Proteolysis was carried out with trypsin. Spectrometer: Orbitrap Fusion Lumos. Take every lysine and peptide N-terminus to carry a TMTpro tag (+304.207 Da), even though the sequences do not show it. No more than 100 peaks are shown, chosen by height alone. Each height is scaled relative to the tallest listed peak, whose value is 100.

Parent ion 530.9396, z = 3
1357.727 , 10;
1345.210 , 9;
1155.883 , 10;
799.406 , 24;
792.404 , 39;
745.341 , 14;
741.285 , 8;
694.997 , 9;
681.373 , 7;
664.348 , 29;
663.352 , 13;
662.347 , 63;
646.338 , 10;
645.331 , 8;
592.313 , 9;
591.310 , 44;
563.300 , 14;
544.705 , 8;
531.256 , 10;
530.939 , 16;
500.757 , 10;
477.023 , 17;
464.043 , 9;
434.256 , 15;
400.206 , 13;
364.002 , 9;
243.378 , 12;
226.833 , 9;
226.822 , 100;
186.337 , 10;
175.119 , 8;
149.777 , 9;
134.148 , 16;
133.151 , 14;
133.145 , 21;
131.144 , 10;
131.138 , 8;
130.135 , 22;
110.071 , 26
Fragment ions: y1 = 175.119, y5 = 591.310, y6 = 662.347, y7 = 799.406, y7^2 = 400.206, b1 = 434.256, b2 = 563.300, b3 = 664.348, b4 = 792.404, b6^2 = 500.757, b3-18 = 646.338, prec^3 = 530.939, imm. H = 110.071, tag reporter = 130.135, tag reporter = 131.138, tag reporter = 131.144, tag reporter = 133.145, tag reporter = 133.151, tag reporter = 134.148, y5 isotope = 592.313, y6 isotope = 663.352
Proposed peptide: EETQHATVSER [secure, 99%]
Formula: C59[13C]7H108N18[15N]2O25
Monoisotopic mass: 1589.7970 Da
Precursor mass error: -0.0 ppm
Explained intensity: 61%
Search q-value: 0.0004
Neutral mass: 1589.797 Da
Order not fixed by the main ion series: T7-E10